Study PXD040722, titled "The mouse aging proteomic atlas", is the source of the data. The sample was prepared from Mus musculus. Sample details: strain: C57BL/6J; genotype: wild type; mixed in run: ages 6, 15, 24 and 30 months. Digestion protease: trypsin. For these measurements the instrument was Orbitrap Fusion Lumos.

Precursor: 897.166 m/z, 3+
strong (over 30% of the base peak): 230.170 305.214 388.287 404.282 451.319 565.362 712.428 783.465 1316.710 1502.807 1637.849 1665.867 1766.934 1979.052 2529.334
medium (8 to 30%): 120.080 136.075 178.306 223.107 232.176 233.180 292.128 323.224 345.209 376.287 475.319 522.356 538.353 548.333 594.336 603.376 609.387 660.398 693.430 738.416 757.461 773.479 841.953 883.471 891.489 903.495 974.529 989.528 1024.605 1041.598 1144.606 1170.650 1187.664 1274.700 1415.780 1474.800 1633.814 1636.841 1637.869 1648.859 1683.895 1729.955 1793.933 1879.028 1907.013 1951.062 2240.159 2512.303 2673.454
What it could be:
  [TMTpro]-VAQGIREEEVSYQLAFNK[TMTpro] | very strong
Modifications: a TMTpro tag on the N-terminus and a TMTpro tag on K18; Elemental formula: C108[13C]14H195N27[15N]4O36; Explained intensity: 57%; Backbone bonds with an ion: 15 of 17; Species: Mus musculus; Neutral mass: 2688.476 Da
Fragment annotation:
451.319: y1
565.362: y2
712.428: y3
783.465: y4
1024.605: y6
1274.700: y8
404.282: b1
475.319: b2
603.376: b3
660.398: b4
773.479: b5
1187.664: b8
594.336: b8^2+
1316.710: b9
1415.780: b10
1502.807: b11
1665.867: b12
1793.933: b13
1907.013: b14
989.528: b15^2+
548.333: y2-17
1041.598: b7-17
376.287: a1
1637.869: a12
1879.028: a14
891.489: precursor-17^3+
292.128: internal YQ
120.080: imm. F
136.075: imm. Y
305.214: whole tag